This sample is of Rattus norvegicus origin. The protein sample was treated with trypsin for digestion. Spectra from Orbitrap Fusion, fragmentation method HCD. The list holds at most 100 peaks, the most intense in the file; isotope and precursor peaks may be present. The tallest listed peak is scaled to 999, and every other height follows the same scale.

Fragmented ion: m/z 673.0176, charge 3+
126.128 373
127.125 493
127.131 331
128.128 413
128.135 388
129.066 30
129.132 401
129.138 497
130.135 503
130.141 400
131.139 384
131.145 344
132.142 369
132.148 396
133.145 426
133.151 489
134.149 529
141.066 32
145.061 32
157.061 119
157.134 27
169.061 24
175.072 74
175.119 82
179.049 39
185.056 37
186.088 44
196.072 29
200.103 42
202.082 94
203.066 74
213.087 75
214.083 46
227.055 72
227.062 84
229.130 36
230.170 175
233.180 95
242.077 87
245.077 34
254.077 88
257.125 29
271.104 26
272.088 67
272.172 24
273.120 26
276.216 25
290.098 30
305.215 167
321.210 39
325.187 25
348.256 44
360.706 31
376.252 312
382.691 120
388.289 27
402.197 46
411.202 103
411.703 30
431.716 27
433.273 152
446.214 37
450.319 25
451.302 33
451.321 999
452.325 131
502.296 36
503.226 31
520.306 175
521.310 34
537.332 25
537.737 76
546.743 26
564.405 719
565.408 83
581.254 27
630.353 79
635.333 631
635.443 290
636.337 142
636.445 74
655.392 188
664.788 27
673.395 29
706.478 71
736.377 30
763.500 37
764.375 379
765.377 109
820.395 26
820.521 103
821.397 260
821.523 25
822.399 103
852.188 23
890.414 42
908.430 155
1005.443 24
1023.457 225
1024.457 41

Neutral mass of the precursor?
Take the m/z, subtract 1.00728, multiply what remains by 3, and you get 2016.031 Da.

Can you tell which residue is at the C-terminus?
Lysine, i.e. K.

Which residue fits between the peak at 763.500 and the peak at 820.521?
Peak-to-peak difference 57.021; matches glycine (G), residue mass 57.021.

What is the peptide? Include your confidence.
[+304.2071]-AGSDEGSDSSGGAALK[+304.2071], near certain

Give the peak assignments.
* 451.32 = y1 +K[+304.2071]
* 564.41 = y2 +L
* 635.44 = y3 +A
* 706.48 = y4 +A
* 763.50 = y5 +G
* 820.52 = y6 +G
* 376.25 = b1 +[+304.2071]-A
* 433.27 = b2 +G
* 520.31 = b3 +S
* 635.33 = b4 +D
* 764.38 = b5 +E
* 821.40 = b6 +G
* 908.43 = b7 +S
* 1023.46 = b8 +D
* 502.30 = b3-H2O
* 890.41 = b7-H2O
* 1005.44 = b8-H2O
* 348.26 = a1
* 736.38 = a5
* 129.07 = int(GA)
* 145.06 = int(GS)
* 157.06 = int(SS-H2O)
* 175.07 = int(SS)
* 185.06 = int(SD-H2O)
* 186.09 = int(GGA)
* 200.10 = int(GAA)
* 202.08 = int(SGG)
* 203.07 = int(SD)
* 245.08 = int(DE)
* 257.13 = int(GGAA)
* 272.09 = int(SDS-H2O)
* 273.12 = int(SGGA)
* 290.10 = int(SDS)
* 305.22 = whole tag
* 126.13 = reporter
* 127.13 = reporter
* 127.13 = reporter
* 128.13 = reporter
* 128.14 = reporter
* 129.13 = reporter
* 129.14 = reporter
* 130.14 = reporter
* 130.14 = reporter
* 131.14 = reporter
* 131.15 = reporter
* 132.14 = reporter
* 132.15 = reporter
* 133.15 = reporter
* 133.15 = reporter
* 134.15 = reporter
* 452.33 = y1 13C
* 521.31 = b3 13C
* 565.41 = y2 13C
* 636.34 = b4 13C
* 636.45 = y3 13C
* 765.38 = b5 13C
* 821.52 = y6 13C
* 822.40 = b6 13C
* 1024.46 = b8 13C